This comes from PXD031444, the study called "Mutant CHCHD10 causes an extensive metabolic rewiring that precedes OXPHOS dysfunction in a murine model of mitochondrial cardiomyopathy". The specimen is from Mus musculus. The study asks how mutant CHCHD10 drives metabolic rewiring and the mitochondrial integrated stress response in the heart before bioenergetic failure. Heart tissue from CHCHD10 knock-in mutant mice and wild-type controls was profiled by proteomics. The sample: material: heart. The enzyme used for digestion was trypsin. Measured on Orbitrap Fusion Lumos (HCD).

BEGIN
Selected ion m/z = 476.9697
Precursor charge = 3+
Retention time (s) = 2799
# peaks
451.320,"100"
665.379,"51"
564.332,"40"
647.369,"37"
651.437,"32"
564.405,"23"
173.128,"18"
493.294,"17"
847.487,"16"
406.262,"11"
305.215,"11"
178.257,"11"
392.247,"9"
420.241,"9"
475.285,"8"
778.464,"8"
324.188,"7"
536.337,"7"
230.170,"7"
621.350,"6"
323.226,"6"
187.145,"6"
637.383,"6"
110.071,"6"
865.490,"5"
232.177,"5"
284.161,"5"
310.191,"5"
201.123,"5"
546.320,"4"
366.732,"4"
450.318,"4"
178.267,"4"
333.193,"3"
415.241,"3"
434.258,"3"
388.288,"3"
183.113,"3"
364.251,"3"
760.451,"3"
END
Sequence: [TMTpro]-TSATLSIK[TMTpro]
Probability correct: 50%
Other contenders: [TMTpro]-TSATLSLK[TMTpro] (confidence 50%)
Fragment annotation, taking the likeliest candidate:
| m/z | ion |
|---|---|
| 173.128 | int. LS-28 |
| 183.113 | int. LS-18 |
| 201.123 | int. LS |
| 305.215 | cleaved tag |
| 406.262 | b_1 |
| 451.320 | y_1 |
| 475.285 | b_2-18 |
| 493.294 | b_2 |
| 536.337 | a_3 |
| 546.320 | b_3-18 |
| 564.332 | b_3 |
| 564.405 | y_2 |
| 637.383 | a_4 |
| 647.369 | b_4-18 |
| 651.437 | y_3 |
| 665.379 | b_4 |
| 760.451 | b_5-18 |
| 778.464 | b_5 |
| 847.487 | b_6-18 |
| 865.490 | b_6 |